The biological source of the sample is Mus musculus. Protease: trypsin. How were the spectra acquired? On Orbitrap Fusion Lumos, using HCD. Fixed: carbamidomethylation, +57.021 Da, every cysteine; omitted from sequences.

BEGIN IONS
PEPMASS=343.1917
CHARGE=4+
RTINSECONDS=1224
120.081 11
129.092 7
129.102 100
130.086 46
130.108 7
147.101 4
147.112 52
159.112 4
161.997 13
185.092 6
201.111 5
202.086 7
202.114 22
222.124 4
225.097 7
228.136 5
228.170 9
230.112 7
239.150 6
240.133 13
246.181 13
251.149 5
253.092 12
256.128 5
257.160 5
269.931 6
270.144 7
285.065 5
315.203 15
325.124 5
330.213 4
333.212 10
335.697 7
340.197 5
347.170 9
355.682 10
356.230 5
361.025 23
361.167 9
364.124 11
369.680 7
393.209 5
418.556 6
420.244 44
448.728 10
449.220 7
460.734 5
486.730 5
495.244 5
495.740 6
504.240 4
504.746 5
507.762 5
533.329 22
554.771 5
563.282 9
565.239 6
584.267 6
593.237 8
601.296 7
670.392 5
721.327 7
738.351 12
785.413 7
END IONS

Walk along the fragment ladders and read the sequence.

For the precursor at m/z 343.1917 in charge state 4+, the neutral mass is 1368.738 Da.

From the C-terminus, the y series, with water plus one proton (19.018) as its origin:
y1 147.112: +128.094 = K
y2 246.181: +99.069 = V
y3 333.212: +87.031 = S
y4 420.244: +87.032 = S
y5 533.329: +113.085 = L/I
y6 670.392: +137.063 = H
y7 785.413: +115.021 = D
The last y ion falls 584.33 short of MH+, which corresponds to an open gap

Start at 1.007 (a proton) and follow the b series from the N-terminus:
b2 228.170: +227.163 = possibly K + V
b3 356.230: +128.060 = Q

The complement of y 785.413 lies 229.11 from b 356.230: possibly Q + T

The steps fix (227.163 Da)Q(229.11 Da)DHLSSVK, where a mass stands for residues that they leave open. Any L could be I.

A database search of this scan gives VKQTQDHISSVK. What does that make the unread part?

227.163: VK, 227.163 by calculation
229.11: TQ, 229.106 by calculation
Calculated mass 1368.736 Da; observed 1368.738 Da.

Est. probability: 99%
Peaks accounted for: 129.102 -> y1-H2O, 147.112 -> y1, 130.086 -> y1-NH3, 420.244 -> y4, 533.329 -> y5, 202.114 -> y4-NH3^2, 315.203 -> y3-H2O, 246.181 -> y2, 448.728 -> y8-NH3^2, 333.212 -> y3, 563.282 -> y10-NH3^2, 228.170 -> b2, 335.697 -> y6^2, 785.413 -> y7, 507.762 -> y9^2, 393.209 -> y7^2, 356.230 -> b3, 670.392 -> y6